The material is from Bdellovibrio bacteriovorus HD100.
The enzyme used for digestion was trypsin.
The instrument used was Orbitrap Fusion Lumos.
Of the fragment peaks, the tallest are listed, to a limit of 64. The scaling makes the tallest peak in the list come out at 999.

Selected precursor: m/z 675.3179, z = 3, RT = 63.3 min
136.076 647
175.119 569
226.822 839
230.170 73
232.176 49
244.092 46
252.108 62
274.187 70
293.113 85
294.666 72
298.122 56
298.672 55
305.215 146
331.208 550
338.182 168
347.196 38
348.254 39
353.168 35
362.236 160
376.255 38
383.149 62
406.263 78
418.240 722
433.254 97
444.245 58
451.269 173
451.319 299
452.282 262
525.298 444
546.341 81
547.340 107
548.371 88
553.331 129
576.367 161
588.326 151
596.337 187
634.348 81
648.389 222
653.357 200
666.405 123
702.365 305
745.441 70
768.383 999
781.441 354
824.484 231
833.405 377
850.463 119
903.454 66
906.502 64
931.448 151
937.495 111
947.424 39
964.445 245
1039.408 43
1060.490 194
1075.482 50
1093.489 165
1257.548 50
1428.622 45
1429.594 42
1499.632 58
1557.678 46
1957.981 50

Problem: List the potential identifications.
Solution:
#1 [TMTpro]-GYAGDYEMMNHLYR, probability 99%

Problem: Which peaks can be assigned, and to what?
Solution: 175.119: y1; 338.182: y2; 451.269: y3; 588.326: y4; 294.666: y4^2; 702.365: y5; 833.405: y6; 964.445: y7; 1093.489: y8; 1499.632: y12; 362.236: b1; 525.298: b2; 596.337: b3; 653.357: b4; 768.383: b5; 931.448: b6; 1060.490: b7; 433.254: y3-H2O; 947.424: y7-NH3; 1075.482: y8-H2O; 903.454: a6; 244.092: int(AGD); 252.108: int(NH); 293.113: int(YE); 383.149: int(MNH); 136.076: imm(Y); 305.215: whole tag